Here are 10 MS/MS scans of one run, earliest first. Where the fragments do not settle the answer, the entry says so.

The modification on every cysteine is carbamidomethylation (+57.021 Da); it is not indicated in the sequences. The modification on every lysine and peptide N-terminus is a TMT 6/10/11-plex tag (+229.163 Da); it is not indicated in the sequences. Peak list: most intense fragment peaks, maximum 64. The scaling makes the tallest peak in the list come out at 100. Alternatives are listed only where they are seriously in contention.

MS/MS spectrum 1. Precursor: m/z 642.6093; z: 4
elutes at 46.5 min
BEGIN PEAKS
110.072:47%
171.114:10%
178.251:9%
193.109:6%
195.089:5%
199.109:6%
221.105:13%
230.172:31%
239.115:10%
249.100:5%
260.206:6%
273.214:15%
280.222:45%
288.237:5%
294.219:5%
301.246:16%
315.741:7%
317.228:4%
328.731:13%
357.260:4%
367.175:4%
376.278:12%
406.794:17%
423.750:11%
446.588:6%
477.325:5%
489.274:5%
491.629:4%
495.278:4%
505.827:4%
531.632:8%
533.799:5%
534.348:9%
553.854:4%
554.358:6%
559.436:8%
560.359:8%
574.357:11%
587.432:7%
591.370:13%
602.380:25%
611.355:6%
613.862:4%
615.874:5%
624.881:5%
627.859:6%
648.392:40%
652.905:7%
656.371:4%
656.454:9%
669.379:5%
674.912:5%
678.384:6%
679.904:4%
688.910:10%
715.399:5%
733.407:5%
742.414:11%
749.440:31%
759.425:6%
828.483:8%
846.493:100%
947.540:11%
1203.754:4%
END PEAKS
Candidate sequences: {"KCP(ox)VTGHTQHTPTGGGTK": "very weak, 35%", "KCPVTGH(ox)TQHTPTGGGTK": "very weak, 35%"}
Too few site-determining ions to place the modification firmly.
Neutral mass: 2566.408 Da
Annotated peaks, assuming the first: immonium H (110.072) | int TP-CO (171.114) | int GH (195.089) | int TP (199.109) | int HT-H2O (221.105) | tag ion (230.172) | int HT (239.115) | b1++ (294.219) | int HTQ (367.175) | y1 (376.278) | y7++ (423.750) | y2 (477.325) | b9+++ (495.278) | y9-H2O++ (533.799) | y3 (534.348) | a1 (559.436) | b1 (587.432) | y4 (591.370) | b7++ (627.859) | y5 (648.392) | b8-H2O++ (669.379) | b8++ (678.384) | b9-H2O++ (733.407) | b9++ (742.414) | y6 (749.440) | y7-H2O (828.483) | y7 (846.493) | y8 (947.540)

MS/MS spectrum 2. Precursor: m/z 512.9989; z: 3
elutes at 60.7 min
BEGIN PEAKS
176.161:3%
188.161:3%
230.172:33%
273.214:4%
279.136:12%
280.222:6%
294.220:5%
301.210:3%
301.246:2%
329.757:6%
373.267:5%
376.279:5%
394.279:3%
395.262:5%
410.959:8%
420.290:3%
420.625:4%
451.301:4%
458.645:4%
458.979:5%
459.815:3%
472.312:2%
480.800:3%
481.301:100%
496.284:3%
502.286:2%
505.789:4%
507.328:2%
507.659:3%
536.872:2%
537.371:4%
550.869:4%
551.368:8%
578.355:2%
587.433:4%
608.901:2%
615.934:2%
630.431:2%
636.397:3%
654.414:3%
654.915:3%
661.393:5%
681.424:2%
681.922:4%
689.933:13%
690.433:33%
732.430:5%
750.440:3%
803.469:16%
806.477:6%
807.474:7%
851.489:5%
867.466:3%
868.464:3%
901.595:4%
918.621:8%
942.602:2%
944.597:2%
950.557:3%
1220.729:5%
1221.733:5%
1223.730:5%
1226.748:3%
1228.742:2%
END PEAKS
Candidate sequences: {"KVTNKPY": "moderate, 75%"}
Neutral mass: 1535.975 Da
Annotated peaks: tag ion (230.172) | y2 (279.136) | b1++ (294.220) | b3++ (394.279) | b4++ (451.301) | precursor-NH3+++ (507.328) | precursor-NH3+++ isotope (507.659) | b1 (587.433) | y3 (636.397) | y4-H2O (732.430) | y4 (750.440) | y5 (851.489) | b4 (901.595) | y6 (950.557)

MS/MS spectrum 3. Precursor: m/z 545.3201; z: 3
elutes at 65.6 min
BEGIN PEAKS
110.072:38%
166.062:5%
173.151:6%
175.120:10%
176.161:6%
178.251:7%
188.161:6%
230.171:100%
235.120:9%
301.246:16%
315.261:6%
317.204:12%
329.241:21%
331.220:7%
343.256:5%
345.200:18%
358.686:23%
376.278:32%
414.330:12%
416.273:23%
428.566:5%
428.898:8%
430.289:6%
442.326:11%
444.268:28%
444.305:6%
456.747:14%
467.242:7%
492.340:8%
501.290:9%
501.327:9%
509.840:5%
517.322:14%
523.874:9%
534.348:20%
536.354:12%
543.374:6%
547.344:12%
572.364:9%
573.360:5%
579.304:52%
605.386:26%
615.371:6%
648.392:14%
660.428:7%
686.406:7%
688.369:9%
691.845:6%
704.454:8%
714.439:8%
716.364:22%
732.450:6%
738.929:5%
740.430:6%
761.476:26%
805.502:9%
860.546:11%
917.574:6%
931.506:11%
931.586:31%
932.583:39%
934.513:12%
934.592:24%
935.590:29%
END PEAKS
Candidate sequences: {"SVM(diox)HLTVAGTK": "strong, 90%"}
Modified residues: dioxidation on M3 | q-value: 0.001 | Taxon: Desulfitobacterium hafniense | Neutral mass: 1632.938 Da
Annotated peaks: immonium H (110.072) | tag ion (230.171) | b1 (317.204) | b4++ (358.686) | y1 (376.278) | b2 (416.273) | b6-H2O++ (456.747) | y3-NH3 (517.322) | y3 (534.348) | b3 (579.304) | y4 (605.386) | a4 (688.369) | y5 (704.454) | b4 (716.364) | y6 (805.502)

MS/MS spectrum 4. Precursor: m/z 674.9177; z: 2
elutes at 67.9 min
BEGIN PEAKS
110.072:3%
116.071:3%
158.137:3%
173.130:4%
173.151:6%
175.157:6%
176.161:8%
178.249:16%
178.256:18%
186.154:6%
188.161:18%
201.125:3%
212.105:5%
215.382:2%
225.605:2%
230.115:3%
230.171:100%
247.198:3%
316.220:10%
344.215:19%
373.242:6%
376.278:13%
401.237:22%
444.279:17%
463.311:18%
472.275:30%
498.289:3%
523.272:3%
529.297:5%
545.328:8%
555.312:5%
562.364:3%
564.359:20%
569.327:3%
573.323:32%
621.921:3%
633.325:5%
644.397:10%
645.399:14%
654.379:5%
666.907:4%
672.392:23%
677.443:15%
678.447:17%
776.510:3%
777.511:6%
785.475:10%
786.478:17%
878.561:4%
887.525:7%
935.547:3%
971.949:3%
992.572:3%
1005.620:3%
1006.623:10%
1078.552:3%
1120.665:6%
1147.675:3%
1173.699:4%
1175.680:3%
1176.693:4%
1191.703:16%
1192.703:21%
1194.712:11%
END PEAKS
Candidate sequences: {"NGATVLTSK": "very strong, 99%"}
Modified residues: only the fixed ones | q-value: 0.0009 | Taxon: Desulfitobacterium hafniense | Neutral mass: 1347.821 Da
Annotated peaks: int GAT-H2O (212.105) | int GAT (230.115) | tag ion (230.171) | a1 (316.220) | b1 (344.215) | a2 (373.242) | y1 (376.278) | b2 (401.237) | a3 (444.279) | y2 (463.311) | b3 (472.275) | a4 (545.328) | b4-H2O (555.312) | y3 (564.359) | b4 (573.323) | a5 (644.397) | b5-H2O (654.379) | b5 (672.392) | y4 (677.443) | y5 (776.510) | b6 (785.475) | y8 (1005.620)

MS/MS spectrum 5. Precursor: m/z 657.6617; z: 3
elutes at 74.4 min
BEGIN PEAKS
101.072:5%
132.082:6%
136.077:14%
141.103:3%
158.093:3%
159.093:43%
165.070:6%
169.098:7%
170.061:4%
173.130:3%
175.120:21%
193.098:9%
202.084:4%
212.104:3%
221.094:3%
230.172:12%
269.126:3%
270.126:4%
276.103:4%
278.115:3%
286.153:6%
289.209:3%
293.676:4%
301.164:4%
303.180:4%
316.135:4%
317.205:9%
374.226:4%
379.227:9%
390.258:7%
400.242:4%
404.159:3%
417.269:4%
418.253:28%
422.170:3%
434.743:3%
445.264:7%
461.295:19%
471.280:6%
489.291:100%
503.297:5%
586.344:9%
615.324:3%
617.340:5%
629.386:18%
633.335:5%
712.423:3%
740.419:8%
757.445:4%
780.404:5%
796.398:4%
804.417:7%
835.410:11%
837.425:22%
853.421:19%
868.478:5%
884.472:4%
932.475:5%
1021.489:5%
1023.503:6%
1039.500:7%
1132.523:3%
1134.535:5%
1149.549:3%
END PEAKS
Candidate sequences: {"STAPAM(ox)QW(ox)GYNSLQR": "weak, 60%"}
Neutral mass: 1969.963 Da
Annotated peaks: immonium Q (101.072) | immonium Y (136.077) | int AP-CO (141.103) | y1-NH3 (158.093) | immonium W (159.093) | int AP (169.098) | y1 (175.120) | int GY-CO (193.098) | int NS (202.084) | int GY (221.094) | tag ion (230.172) | int M(ox)Q (276.103) | int YN (278.115) | y2-NH3 (286.153) | a1 (289.209) | y2 (303.180) | int PAM(ox) (316.135) | b1 (317.205) | a2 (390.258) | b2-H2O (400.242) | b2 (418.253) | int GYNS (422.170) | a3 (461.295) | b3-H2O (471.280) | b3 (489.291) | y4 (503.297) | b4 (586.344) | y5 (617.340) | b6-CH4SO (740.419) | y6 (780.404) | b6 (804.417) | y7 (837.425) | b7-CH4SO (868.478) | b7 (932.475) | y8-H2O (1021.489) | y8 (1039.500) | y9-H2O (1149.549)

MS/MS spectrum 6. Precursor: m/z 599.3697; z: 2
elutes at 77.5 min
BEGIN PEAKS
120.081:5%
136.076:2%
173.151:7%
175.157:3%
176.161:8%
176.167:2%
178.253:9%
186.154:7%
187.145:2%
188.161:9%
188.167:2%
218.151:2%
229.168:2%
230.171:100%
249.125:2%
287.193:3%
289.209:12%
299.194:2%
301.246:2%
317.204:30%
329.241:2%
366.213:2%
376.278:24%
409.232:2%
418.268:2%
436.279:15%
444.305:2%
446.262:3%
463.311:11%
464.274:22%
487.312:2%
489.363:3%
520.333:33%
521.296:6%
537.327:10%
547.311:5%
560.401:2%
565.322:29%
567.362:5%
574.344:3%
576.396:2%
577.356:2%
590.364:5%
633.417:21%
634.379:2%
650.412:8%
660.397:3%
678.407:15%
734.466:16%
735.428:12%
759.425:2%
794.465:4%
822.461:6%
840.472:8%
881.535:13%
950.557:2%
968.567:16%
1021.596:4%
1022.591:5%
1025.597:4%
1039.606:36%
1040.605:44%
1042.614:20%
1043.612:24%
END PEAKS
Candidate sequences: {"SFTLGSK": "very strong, 99%"}
Modified residues: only the fixed ones | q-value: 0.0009 | Taxon: Desulfitobacterium hafniense | Neutral mass: 1196.725 Da | Peptide ends: one end was not made by the enzyme
Annotated peaks: immonium F (120.081) | tag ion (230.171) | int FT (249.125) | a1 (289.209) | b1 (317.204) | y1 (376.278) | a2 (436.279) | b2-H2O (446.262) | y2 (463.311) | b2 (464.274) | y3 (520.333) | a3 (537.327) | b3-H2O (547.311) | b3 (565.322) | precursor-H2O++ (590.364) | y4 (633.417) | a4 (650.412) | b4-H2O (660.397) | b4 (678.407) | y5 (734.466) | b5 (735.428) | a6 (794.465) | b6 (822.461) | y6 (881.535)

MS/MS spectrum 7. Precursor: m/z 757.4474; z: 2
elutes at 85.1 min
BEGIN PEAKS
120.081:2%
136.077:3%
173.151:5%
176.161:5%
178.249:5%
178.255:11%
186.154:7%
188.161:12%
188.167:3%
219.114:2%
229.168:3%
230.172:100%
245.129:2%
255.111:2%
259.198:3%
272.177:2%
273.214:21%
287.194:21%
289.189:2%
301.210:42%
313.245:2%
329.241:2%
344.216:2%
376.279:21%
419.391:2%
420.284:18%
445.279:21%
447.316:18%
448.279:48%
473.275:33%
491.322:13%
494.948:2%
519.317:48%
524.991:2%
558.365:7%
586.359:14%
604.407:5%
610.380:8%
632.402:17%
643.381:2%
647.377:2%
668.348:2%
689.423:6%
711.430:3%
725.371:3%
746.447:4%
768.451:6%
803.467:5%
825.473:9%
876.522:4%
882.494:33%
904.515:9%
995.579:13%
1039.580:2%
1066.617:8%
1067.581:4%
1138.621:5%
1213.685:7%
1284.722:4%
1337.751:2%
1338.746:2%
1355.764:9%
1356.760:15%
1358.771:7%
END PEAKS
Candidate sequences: {"AFAIGGGTYAK": "very strong, 99%"}
Modified residues: only the fixed ones | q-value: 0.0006 | Taxon: Desulfitobacterium hafniense | Neutral mass: 1512.880 Da | Peptide ends: one end was not made by the enzyme
Annotated peaks: immonium F (120.081) | immonium Y (136.077) | int FA (219.114) | tag ion (230.172) | a1 (273.214) | b1 (301.210) | y1 (376.279) | a2 (420.284) | y2 (447.316) | b2 (448.279) | a3 (491.322) | b3 (519.317) | a4 (604.407) | y3 (610.380) | b4 (632.402) | b5 (689.423) | y4 (711.430) | b6 (746.447) | y5 (768.451) | b7 (803.467) | y6 (825.473) | a8 (876.522) | y7 (882.494) | b8 (904.515) | y8 (995.579) | a9 (1039.580) | y9 (1066.617) | b9 (1067.581) | b10 (1138.621) | y10 (1213.685)

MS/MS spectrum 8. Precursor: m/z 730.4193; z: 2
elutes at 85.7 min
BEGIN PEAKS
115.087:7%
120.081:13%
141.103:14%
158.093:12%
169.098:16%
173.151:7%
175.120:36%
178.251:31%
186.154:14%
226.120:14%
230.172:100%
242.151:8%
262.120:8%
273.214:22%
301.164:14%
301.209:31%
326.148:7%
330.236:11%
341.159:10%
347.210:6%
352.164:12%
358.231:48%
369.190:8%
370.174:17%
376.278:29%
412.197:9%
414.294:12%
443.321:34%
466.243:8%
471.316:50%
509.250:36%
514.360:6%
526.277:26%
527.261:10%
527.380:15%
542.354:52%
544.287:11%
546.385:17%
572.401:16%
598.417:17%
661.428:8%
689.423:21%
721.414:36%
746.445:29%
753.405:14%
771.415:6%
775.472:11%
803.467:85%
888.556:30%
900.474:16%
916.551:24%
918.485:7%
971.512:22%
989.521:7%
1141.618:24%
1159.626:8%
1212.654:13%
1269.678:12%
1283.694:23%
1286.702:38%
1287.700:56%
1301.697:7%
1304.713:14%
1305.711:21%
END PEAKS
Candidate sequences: {"AGLAFGGIP(ox)AGQR": "moderate, 70%"}
Neutral mass: 1458.824 Da
Annotated peaks: immonium F (120.081) | y1-NH3 (158.093) | y1 (175.120) | tag ion (230.172) | int GLA (242.151) | int FGG (262.120) | a1 (273.214) | b1 (301.209) | a2 (330.236) | b2 (358.231) | int P(ox)AGQ (370.174) | a3 (443.321) | b3 (471.316) | a4 (514.360) | y5-NH3 (527.261) | b4 (542.354) | y5 (544.287) | a5 (661.428) | b5 (689.423) | precursor-H2O++ (721.414) | b6 (746.445) | y8 (771.415) | a7 (775.472) | b7 (803.467) | a8 (888.556) | b8 (916.551) | y9 (918.485) | y10 (989.521) | y12 (1159.626)

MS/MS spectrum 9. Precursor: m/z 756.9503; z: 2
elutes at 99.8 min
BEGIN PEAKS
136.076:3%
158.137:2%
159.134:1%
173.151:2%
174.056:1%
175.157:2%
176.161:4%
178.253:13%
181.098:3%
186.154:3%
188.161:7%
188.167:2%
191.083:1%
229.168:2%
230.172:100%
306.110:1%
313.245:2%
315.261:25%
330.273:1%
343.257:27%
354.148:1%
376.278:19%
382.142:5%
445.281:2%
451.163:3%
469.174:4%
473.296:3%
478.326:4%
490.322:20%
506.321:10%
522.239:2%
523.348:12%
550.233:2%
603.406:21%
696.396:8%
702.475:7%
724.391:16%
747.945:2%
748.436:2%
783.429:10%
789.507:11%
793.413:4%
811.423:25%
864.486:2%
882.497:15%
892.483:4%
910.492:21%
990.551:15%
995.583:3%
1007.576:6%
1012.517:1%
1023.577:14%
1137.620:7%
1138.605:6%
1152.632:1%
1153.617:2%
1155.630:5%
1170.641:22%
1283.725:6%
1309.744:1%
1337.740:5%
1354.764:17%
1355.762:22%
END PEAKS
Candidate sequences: {"IYW(diox)SVLNK": "strong, 90%"}
Modified residues: dioxidation on W3 | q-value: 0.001 | Taxon: Desulfitobacterium hafniense | Neutral mass: 1511.886 Da
Annotated peaks: immonium Y (136.076) | tag ion (230.172) | int W(diox)S (306.110) | a1 (315.261) | b1 (343.257) | int YW(diox)-CO (354.148) | y1 (376.278) | int YW(diox) (382.142) | int YW(diox)S-H2O (451.163) | int YW(diox)S (469.174) | y2-NH3 (473.296) | a2 (478.326) | y2 (490.322) | b2 (506.321) | y3 (603.406) | a3 (696.396) | y4 (702.475) | b3 (724.391) | precursor-H2O++ (747.945) | precursor-NH3++ (748.436) | a4 (783.429) | y5 (789.507) | b4-H2O (793.413) | b4 (811.423) | a5 (882.497) | b5-H2O (892.483) | b5 (910.492) | y6-NH3 (990.551) | a6 (995.583) | y6 (1007.576) | b6 (1023.577) | b7 (1137.620) | y7-H2O (1152.632) | y7-NH3 (1153.617) | y7 (1170.641)

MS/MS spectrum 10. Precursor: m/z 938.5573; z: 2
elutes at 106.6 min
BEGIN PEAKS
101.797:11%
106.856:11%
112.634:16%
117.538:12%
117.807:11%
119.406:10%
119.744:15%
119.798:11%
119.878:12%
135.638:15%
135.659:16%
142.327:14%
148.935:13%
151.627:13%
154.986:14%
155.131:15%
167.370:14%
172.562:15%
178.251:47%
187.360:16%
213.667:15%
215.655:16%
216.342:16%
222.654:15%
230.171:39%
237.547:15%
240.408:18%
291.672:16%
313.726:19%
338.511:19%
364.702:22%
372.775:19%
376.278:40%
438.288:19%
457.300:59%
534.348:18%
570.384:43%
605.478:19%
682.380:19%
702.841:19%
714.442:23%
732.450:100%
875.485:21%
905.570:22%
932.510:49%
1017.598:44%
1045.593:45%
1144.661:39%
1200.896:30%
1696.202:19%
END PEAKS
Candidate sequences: {"GGILSW(diox)GIVPTSAK": "strong, 90%"}
Modified residues: dioxidation on W6 | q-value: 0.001 | Taxon: Desulfitobacterium hafniense | Neutral mass: 1875.100 Da
Annotated peaks: tag ion (230.171) | y1 (376.278) | b3 (457.300) | y3 (534.348) | b4 (570.384) | y5-H2O (714.442) | y5 (732.450) | b6 (875.485) | b7 (932.510) | a8 (1017.598) | b8 (1045.593) | b9 (1144.661)

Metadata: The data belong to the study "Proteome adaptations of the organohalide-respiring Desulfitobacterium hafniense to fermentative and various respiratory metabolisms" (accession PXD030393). Sample: Desulfitobacterium hafniense DCB-2. The sample: strain: DCB-2; material: cells; extract: OFF-Gel peptide fraction; fraction: 12. The peptides come from proteins digested with trypsin. Measured on Orbitrap Fusion Lumos (HCD).